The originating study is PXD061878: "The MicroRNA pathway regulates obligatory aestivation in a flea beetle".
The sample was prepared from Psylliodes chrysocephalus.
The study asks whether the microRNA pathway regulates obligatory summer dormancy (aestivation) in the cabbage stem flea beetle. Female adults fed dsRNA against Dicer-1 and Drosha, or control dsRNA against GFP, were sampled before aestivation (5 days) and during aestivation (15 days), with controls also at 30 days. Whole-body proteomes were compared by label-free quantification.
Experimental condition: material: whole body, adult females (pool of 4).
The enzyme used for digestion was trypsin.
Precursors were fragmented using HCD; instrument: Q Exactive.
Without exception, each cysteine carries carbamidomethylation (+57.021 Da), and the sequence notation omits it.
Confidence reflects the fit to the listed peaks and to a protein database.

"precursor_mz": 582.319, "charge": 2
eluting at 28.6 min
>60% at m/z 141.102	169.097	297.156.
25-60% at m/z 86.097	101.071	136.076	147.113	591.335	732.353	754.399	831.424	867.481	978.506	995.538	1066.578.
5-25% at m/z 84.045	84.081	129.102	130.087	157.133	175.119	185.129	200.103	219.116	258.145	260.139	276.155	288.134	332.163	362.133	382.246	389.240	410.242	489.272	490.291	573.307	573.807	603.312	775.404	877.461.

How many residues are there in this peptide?
10 residues.

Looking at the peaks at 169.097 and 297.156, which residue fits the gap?
Peak-to-peak difference 128.059; matches glutamine (Q), residue mass 128.059.

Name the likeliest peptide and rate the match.
1. PAQLYTTLEK	99%

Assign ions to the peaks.
E-18 immonium 84.045
K-17 immonium 84.081
L/I immonium 86.097
Q immonium 101.071
y1-18 129.102
y1-17 130.087
Y immonium 136.076
a2 141.102
y1 147.113
b2 169.097
internal AQ 200.103
y2-18 258.145
y2 276.155
b3 297.156
a4 382.246
y3 389.240
b4 410.242
y8-18^2 489.272
y4 490.291
b5 573.307
precursor-17^2 573.807
y5 591.335
y6 754.399
b7 775.404
y7 867.481
y8-17 978.506
y8 995.538
y9 1066.578